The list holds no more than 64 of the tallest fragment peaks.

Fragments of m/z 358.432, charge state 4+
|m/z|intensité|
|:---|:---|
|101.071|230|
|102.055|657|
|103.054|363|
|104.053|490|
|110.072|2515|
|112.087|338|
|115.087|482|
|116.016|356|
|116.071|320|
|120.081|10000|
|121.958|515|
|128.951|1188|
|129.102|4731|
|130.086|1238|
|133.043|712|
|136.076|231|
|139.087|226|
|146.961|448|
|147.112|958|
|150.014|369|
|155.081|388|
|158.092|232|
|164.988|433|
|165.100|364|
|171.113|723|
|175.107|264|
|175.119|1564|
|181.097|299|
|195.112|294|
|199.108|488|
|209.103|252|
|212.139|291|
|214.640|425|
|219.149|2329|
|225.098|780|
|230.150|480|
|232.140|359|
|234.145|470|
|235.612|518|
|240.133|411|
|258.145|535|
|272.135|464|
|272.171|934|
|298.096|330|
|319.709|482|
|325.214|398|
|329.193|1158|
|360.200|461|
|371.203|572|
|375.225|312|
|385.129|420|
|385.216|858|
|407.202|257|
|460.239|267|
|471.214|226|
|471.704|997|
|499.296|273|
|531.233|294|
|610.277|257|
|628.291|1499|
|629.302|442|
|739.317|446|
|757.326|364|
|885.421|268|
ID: FVPTTKEPC(cam)HSK 0.99
Mods: carbamidomethylation on C9 | Formula: C63H99N17O19S | Calculated mass: 1429.7024 Da | Intensity explained: 64% | Backbone bonds with an ion: 7 of 11 | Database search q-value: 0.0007 | Protein match: Small proline-rich protein 3 (SPRR3, Q9UBC9) | Protein positions: 33-44 | Protein's organism: Homo sapiens | Measured neutral mass: 1429.699 Da | Order not fixed by the main ion series: F1-T5
Peak assignments: {"Imm-E": 102.055, "Imm-H": 110.072, "Imm-F": 120.081, "y(1)-H2O+": 129.102, "y(1)-NH3+": 130.086, "Imm-C(cam)": 133.043, "y(1)+": 147.112, "internal-PT-CO": 171.113, "internal-PT-H2O": 181.097, "internal-PT": 199.108, "internal-TK-H2O": 212.139, "a(2)+": 219.149, "internal-HS": 225.098, "internal-TK": 230.150, "y(2)+": 234.145, "internal-KE-H2O": 240.133, "internal-KE": 258.145, "internal-C(cam)H": 298.096, "y(3)+": 371.203, "internal-C(cam)HS": 385.129, "internal-TTKE": 460.239, "y(4)+": 531.233, "y(5)-H2O+": 610.277, "y(5)+": 628.291, "y(6)-H2O+": 739.317, "y(6)+": 757.326, "y(7)+": 885.421}

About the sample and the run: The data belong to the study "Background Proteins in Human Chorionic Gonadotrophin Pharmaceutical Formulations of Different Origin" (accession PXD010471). Sample origin: Homo sapiens. Proteolytic enzyme: trypsin. Instrument: Q Exactive, HCD.